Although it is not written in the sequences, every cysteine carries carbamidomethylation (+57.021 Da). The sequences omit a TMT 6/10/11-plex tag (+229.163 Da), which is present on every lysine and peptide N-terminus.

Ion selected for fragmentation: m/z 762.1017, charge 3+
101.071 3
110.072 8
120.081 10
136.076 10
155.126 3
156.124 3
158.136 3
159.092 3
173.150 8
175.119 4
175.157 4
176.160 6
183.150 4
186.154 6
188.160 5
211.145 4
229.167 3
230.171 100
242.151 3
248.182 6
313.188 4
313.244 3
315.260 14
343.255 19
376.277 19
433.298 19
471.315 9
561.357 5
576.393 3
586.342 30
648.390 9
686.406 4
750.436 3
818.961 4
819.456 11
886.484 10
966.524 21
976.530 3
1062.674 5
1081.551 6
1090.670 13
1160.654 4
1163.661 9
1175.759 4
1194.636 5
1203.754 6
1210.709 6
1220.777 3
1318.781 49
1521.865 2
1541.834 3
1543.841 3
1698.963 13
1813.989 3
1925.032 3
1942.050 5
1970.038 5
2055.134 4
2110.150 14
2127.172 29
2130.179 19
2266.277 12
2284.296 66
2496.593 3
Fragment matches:
- y1 +K, 376.277
- y2 +G, 433.298
- y3 +Q, 561.357
- y4 +S, 648.390
- y6 +GN, 819.456
- y7 +F, 966.524
- y8 +D, 1081.551
- y9 +L, 1194.636
- y11 +FK, 1698.963
- y12 +D, 1813.989
- y13 +Q, 1942.050
- b1 +L, 343.255
- b2 +Q, 471.315
- b3 +D, 586.342
- b5 +FK, 1090.670
- b6 +L, 1203.754
- b7 +D, 1318.781
- b10^2+ +FGN, 818.961
- y13-17, 1925.032
- a1, 315.260
- a5, 1062.674
- a6, 1175.759
- precursor, 2284.296
- Imm-Q, 101.071
- Imm-F, 120.081
- whole tag, 230.171
Sequence: LQDFKLDFGNSQGK 99%
Modified residues: only the fixed ones; Monoisotopic mass: 2283.2832 Da; Source protein: Gamma-glutamylcyclotransferase (GGCT, O75223); Protein positions: 46-59; Taxon: Homo sapiens; Stretches of unproven order: F4-K5, G9-N10

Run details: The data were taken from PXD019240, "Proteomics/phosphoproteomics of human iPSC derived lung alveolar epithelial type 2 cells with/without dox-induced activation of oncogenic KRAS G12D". Source organism: Homo sapiens. Sample conditions: strain: iPSC line with NKX2-1 GFP and SFTPC tdTomato reporters; material: iPSC-derived alveolar epithelial type 2 cells; genotype: doxycycline-inducible KRAS G12D in AAVS1; extract: whole proteome; tmt mix: doxycycline vs vehicle. Cleaved with trypsin. The spectra were recorded on Q Exactive HF-X. The peak lists were processed by MaxQuant, which moves fragments of known charge to their 1+ m/z.